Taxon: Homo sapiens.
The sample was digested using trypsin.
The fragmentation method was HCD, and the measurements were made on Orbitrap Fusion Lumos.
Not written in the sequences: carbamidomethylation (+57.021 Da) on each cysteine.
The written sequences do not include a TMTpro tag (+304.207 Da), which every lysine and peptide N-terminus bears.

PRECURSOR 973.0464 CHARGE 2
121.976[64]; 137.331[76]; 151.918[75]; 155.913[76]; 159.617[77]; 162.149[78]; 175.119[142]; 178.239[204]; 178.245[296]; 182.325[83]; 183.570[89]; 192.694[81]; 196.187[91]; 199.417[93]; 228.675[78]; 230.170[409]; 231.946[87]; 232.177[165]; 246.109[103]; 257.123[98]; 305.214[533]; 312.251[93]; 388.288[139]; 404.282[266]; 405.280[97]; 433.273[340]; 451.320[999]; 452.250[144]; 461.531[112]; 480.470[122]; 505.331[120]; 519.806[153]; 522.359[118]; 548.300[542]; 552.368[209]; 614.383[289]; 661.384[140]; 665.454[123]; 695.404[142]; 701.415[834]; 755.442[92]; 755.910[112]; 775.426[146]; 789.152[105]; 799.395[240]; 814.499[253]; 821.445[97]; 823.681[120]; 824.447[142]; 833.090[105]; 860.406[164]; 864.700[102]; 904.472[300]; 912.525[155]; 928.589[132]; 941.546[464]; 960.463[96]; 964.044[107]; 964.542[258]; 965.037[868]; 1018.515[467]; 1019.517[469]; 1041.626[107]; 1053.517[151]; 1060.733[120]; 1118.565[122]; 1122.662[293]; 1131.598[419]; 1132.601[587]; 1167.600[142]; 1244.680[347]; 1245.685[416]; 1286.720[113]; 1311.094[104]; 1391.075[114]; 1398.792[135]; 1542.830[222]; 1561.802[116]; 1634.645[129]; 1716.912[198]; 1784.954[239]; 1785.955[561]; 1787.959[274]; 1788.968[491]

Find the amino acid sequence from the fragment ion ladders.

The precursor ion (m/z 973.0464, charge 2+) has a neutral mass of 1944.078 Da.

Stepping through the y ions from the C-terminus, beginning from water plus a proton (19.018):
y1 451.320: +432.302 = K(+304.21)
y2 614.383: +163.063 = Y
y3 701.415: +87.032 = S
y4 814.499: +113.084 = L/I
y6 1041.626: +227.127 = maybe A + R, or L/I + N, or Q + V; order not shown
Whole peptide (MH+) minus the last y ion: 903.46 = a gap of unknown composition

Starting from a proton (1.007), the b series reads from the N-terminus:
b1 433.273: +432.266 = Q with the terminal +304.21
b2 548.300: +115.027 = D
b3 661.384: +113.084 = L/I
b4 775.426: +114.042 = N
b5 904.472: +129.046 = E
b6 1018.515: +114.043 = N
b7 1131.598: +113.083 = L/I
b8 1244.680: +113.082 = L/I
From the last b ion to the whole peptide (MH+ - H2O): 682.39 = a gap of unknown composition

Matched to QDLNENLISYK, 1944.081 Da calc. The mass differences alone cannot distinguish L from I.

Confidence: firm
Peak annotations: 305.214: cleaved tag, 405.280: a1, 433.273: b1, 451.320: y1, 548.300: b2, 614.383: y2, 661.384: b3, 701.415: y3, 775.426: b4, 814.499: y4, 904.472: b5, 964.044: parent-H2O++, 964.542: parent-NH3++, 1018.515: b6, 1019.517: b6 iso1, 1041.626: y6, 1131.598: b7, 1132.601: b7 iso1, 1244.680: b8, 1245.685: b8 iso1